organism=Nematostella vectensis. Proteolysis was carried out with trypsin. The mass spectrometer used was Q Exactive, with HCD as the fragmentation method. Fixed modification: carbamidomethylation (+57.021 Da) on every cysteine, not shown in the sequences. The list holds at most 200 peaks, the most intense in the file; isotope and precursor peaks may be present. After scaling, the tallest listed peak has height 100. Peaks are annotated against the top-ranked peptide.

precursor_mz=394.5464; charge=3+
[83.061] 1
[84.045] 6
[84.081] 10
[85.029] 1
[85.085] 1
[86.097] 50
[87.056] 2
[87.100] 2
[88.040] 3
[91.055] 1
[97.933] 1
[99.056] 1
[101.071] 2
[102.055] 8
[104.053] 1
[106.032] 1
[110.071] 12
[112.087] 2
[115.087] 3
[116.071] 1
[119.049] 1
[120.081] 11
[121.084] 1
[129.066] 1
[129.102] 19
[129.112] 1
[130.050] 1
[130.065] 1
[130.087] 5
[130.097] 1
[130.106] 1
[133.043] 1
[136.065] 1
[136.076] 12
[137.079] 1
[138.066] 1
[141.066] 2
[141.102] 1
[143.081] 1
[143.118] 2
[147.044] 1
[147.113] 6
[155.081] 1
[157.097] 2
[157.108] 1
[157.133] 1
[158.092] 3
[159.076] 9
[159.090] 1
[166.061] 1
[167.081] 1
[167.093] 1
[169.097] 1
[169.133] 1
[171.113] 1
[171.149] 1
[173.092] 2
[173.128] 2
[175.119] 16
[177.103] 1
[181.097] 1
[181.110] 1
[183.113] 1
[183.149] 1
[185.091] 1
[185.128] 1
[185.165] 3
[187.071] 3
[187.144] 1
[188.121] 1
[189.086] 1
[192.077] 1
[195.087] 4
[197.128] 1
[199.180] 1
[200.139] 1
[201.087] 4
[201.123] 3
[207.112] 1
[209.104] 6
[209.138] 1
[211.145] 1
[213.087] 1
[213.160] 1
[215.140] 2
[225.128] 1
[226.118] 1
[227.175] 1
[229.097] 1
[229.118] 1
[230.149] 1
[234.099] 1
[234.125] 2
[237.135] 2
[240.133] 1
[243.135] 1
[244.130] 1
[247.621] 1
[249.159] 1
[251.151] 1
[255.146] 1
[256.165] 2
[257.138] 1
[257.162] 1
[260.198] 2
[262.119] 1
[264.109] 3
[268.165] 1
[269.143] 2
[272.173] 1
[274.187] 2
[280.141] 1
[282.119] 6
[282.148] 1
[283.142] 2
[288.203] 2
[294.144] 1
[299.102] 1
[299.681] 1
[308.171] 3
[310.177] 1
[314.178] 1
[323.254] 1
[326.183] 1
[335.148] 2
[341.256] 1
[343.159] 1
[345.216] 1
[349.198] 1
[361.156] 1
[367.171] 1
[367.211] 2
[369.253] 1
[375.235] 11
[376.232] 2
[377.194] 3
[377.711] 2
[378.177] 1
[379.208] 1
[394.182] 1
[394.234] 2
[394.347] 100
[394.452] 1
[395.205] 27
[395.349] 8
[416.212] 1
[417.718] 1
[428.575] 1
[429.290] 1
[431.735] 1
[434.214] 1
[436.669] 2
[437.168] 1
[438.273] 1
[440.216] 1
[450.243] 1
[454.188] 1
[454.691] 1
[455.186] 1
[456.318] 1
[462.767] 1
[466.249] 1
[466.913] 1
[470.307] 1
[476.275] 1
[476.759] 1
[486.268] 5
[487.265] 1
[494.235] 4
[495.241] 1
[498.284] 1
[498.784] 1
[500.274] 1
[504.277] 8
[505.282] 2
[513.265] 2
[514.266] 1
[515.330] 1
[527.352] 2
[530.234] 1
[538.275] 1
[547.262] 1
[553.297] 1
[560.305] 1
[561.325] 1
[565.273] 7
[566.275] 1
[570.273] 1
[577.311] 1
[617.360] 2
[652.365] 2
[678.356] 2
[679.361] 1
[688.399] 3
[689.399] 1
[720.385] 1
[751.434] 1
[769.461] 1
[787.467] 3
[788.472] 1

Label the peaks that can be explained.
mz,ion
175.12,y1
274.19,y2
375.24,y3
188.12,y3^2
504.28,y4
617.36,y5
688.40,y6
787.47,y7
462.77,y8^2
498.28,y9^2
187.07,b2
494.24,b5
247.62,b5^2
565.27,b6
283.14,b6^2
678.36,b7
157.11,y1-H2O
158.09,y1-NH3
257.16,y2-NH3
486.27,y4-H2O
244.13,y4-NH3^2
769.46,y7-H2O
547.26,b6-H2O
88.04,a1
159.08,a2
115.09,internal AA-CO
143.08,internal AA
143.12,internal VA-CO
157.13,internal AL-CO
171.11,internal VA
173.13,internal TV-CO
181.11,internal AH-CO
183.11,internal TV-H2O
185.13,internal AL
201.12,internal TV
209.10,internal AH
209.14,internal HV-CO
215.14,internal LE-CO
237.14,internal HV
243.14,internal LE
280.14,internal AAH
308.17,internal AHV
379.21,internal AAHV
84.05,imm(E-H2O)
86.10,imm(L/I)
102.06,imm(E)
110.07,imm(H)
112.09,imm(R-NH3)
129.11,imm(R)
87.10,imm(L/I) isotope
495.24,b5 isotope
498.78,y9^2 isotope
505.28,y4 isotope
566.28,b6 isotope
679.36,b7 isotope
689.40,y6 isotope
788.47,y7 isotope

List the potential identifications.
DAAHVALETVR [firm]

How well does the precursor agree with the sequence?
m/z (calc) = 394.5473; error = -2.3 ppm.

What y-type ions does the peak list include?
y1, y2, y3, y4, y5, y6, y7, y8 and y9.

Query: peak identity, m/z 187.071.
m/z 187.071 is identified as b2, representing the first 2 residues (DA), charge 1+.

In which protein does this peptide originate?
Macro domain-containing protein (NEMVEDRAFT_v1g35922, A7RJ44), residues 127 to 137; it is shared, with other genes numbering 1.